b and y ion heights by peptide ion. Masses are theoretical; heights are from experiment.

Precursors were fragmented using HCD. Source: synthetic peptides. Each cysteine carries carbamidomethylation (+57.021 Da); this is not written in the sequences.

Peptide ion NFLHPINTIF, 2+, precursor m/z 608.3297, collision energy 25
166.086[0.401] = y1,262.119[0.052] = b2,279.170[0.074] = y2,375.203[0.019] = b3,380.218[0.013] = y3,418.724[0.053] = b7^2,469.248[0.453] = b8^2,512.262[0.099] = b4,525.790[0.083] = b9^2,704.398[0.018] = y6,
722.398[0.059] = b6,836.441[0.153] = b7,841.457[0.011] = y7,937.489[1.000] = b8,954.541[0.036] = y8,1050.573[0.267] = b9

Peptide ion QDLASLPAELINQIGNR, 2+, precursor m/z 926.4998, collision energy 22
175.119[0.023] = y1,244.093[0.044] = b2,289.162[0.023] = y2,346.183[0.161] = y3,357.177[0.100] = b3,428.214[0.130] = b4,459.267[0.060] = y4,515.246[0.090] = b5,564.312[0.009] = y10^2,587.326[0.035] = y5,
612.838[0.068] = y11^2,628.330[0.340] = b6,669.380[0.033] = y12^2,701.369[0.131] = y6,712.896[0.010] = y13^2,725.383[0.008] = b7,748.415[0.011] = y14^2,796.420[0.014] = b8,804.957[0.035] = y15^2,814.453[0.068] = y7,
862.471[0.005] = y16^2,925.463[0.025] = b9,927.537[0.069] = y8,1038.547[0.020] = b10,1056.580[0.037] = y9,1127.617[0.025] = y10,1151.631[0.022] = b11,1224.670[1.000] = y11,1265.674[0.008] = b12,1337.754[0.083] = y12,
1393.732[0.012] = b13,1424.786[0.103] = y13,1495.823[0.047] = y14,1506.816[0.029] = b14,1563.838[0.005] = b15,1608.907[0.008] = y15,1677.881[0.007] = b16

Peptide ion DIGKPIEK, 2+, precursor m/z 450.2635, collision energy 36
147.113[0.193] = y1,229.118[0.093] = b2,276.155[0.310] = y2,336.208[0.012] = y6^2,389.239[0.076] = y3,392.750[0.015] = y7^2,486.292[1.000] = y4,614.387[0.045] = y5,671.409[0.584] = y6

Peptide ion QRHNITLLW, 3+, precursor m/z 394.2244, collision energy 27
205.097[0.772] = y1,268.638[0.177] = b4^2,285.167[0.049] = b2,318.181[0.066] = y2,325.180[0.412] = b5^2,375.704[1.000] = b6^2,422.226[0.053] = b3,432.246[0.583] = b7^2,488.788[0.103] = b8^2,536.269[0.112] = b4,
649.353[0.092] = b5,750.401[0.235] = b6,863.485[0.402] = b7

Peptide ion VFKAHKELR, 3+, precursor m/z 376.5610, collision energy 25
175.119[0.049] = y1,247.144[0.032] = b2,273.174[0.035] = y4^2,288.203[0.098] = y2,292.171[0.009] = b5^2,341.703[0.102] = y5^2,356.219[0.008] = b6^2,377.222[0.167] = y6^2,417.246[0.081] = y3,441.269[0.548] = y7^2,
514.804[1.000] = y8^2,545.341[0.106] = y4,583.335[0.007] = b5,682.399[0.096] = y5,753.437[0.168] = y6

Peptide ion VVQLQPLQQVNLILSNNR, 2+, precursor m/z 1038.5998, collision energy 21
175.119[0.034] = y1,199.144[0.038] = b2,289.162[0.025] = y2,327.203[0.350] = b3,403.205[0.081] = y3,440.287[0.274] = b4,490.237[0.299] = y4,568.345[0.673] = b5,603.321[0.362] = y5,716.405[0.153] = y6,
754.931[0.149] = y13^2,778.482[0.041] = b7,818.960[0.081] = y14^2,829.489[0.042] = y7,875.502[0.069] = y15^2,906.541[0.076] = b8,939.531[0.177] = y16^2,943.532[0.157] = y8,1042.600[0.094] = y9,1133.668[0.082] = b10,
1170.659[0.128] = y10,1247.711[0.034] = b11,1298.718[0.095] = y11,1360.795[0.075] = b12,1411.802[0.025] = y12,1473.879[0.138] = b13,1508.854[1.000] = y13,1586.963[0.091] = b14,1636.913[0.097] = y14,1749.997[0.039] = y15

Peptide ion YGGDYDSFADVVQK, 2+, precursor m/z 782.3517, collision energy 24
147.113[0.281] = y1,221.092[0.382] = b2,275.171[0.449] = y2,278.114[0.250] = b3,374.240[0.588] = y3,393.140[0.850] = b4,403.724[0.003] = y7^2,473.308[0.311] = y4,556.204[0.276] = b5,586.285[0.059] = y10^2,
588.335[0.365] = y5,643.799[0.008] = y11^2,659.372[0.666] = y6,671.231[0.436] = b6,672.309[0.098] = y12^2,700.820[0.142] = y13^2,758.263[0.098] = b7,806.441[0.545] = y7,893.473[0.875] = y8,905.331[0.097] = b8,
976.368[0.067] = b9,1008.500[1.000] = y9,1091.395[0.140] = b10,1171.563[0.525] = y10,1190.464[0.149] = b11,1286.590[0.147] = y11,1289.532[0.103] = b12,1343.611[0.213] = y12,1400.633[0.238] = y13,1417.591[0.064] = b13

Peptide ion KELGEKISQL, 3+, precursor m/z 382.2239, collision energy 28
132.102[1.000] = y1,258.145[0.164] = b2,371.229[0.578] = b3,399.740[0.258] = b7^2,428.250[0.449] = b4,443.256[0.694] = b8^2,507.285[0.238] = b9^2,557.293[0.703] = b5,685.388[0.473] = b6,798.472[0.093] = b7

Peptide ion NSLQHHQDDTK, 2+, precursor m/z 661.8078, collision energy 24
147.113[0.117] = y1,202.082[0.079] = b2,248.160[1.000] = y2,315.166[0.180] = b3,363.187[0.250] = y3,440.699[0.035] = y7^2,443.225[0.116] = b4,478.214[0.088] = y4,504.728[0.085] = y8^2,538.231[0.126] = b9^2,
561.270[0.224] = y9^2,580.284[0.210] = b5,588.755[0.227] = b10^2,604.786[0.212] = y10^2,606.273[0.164] = y5,717.343[0.161] = b6,743.332[0.375] = y6,845.401[0.082] = b7,880.391[0.461] = y7,960.428[0.221] = b8,
1008.449[0.167] = y8,1075.455[0.916] = b9,1121.533[0.025] = y9,1176.503[0.064] = b10

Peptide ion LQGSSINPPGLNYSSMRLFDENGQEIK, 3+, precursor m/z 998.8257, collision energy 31
147.113[0.028] = y1,242.150[0.198] = b2,260.197[0.050] = y2,299.171[0.080] = b3,386.203[0.034] = b4,389.239[0.019] = y3,473.235[0.032] = b5,517.298[0.007] = y4,574.320[0.026] = y5,586.320[0.027] = b6,
688.362[0.040] = y6,700.362[0.079] = b7,740.367[0.017] = y12^2,797.415[0.007] = b8,817.405[0.115] = y7,827.399[0.009] = y14^2,908.930[0.008] = y15^2,932.432[0.011] = y8,965.952[0.040] = y16^2,1022.494[0.010] = y17^2,
1051.005[0.054] = y18^2,1079.500[0.010] = y9,1099.531[0.212] = y19^2,1148.057[1.000] = y20^2,1205.079[0.233] = y21^2,1261.621[0.030] = y22^2,1305.137[0.046] = y23^2,1348.653[0.026] = y24^2,1377.164[0.085] = y25^2,1479.726[0.035] = y12

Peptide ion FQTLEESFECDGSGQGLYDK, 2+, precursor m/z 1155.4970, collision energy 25
147.113[0.115] = y1,262.140[0.382] = y2,276.134[0.516] = b2,377.182[0.434] = b3,425.203[0.717] = y3,595.309[0.584] = y5,619.309[0.359] = b5,748.351[0.443] = b6,780.389[0.403] = y7,835.383[0.138] = b7,
867.421[0.120] = y8,924.442[0.574] = y9,982.452[0.186] = b8,1017.933[0.487] = y18^2,1039.469[0.454] = y10,1199.500[0.787] = y11,1328.542[1.000] = y12,1475.611[0.575] = y13,1562.643[0.764] = y14,1691.685[0.213] = y15,
1820.728[0.204] = y16

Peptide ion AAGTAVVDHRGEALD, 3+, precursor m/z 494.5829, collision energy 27
134.045[0.271] = y1,143.081[0.244] = b2,200.103[0.072] = b3,247.129[0.031] = y2,301.151[0.027] = b4,555.781[0.067] = y10^2,582.791[0.057] = b12^2,591.299[0.129] = y11^2,618.310[0.102] = b13^2,641.823[0.080] = y12^2,
660.331[0.037] = y6,670.334[1.000] = y13^2,674.852[0.037] = b14^2,705.852[0.312] = y14^2,797.390[0.057] = y7,912.417[0.065] = y8,1011.485[0.101] = y9

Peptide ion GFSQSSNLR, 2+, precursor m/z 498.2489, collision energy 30
175.119[0.074] = y1,205.097[0.289] = b2,288.203[0.035] = y2,292.129[0.079] = b3,352.688[0.030] = y6^2,396.204[0.043] = y7^2,402.246[0.052] = y3,420.188[0.006] = b4,489.278[0.253] = y4,507.220[0.007] = b5,
576.310[1.000] = y5,704.369[0.309] = y6,791.401[0.914] = y7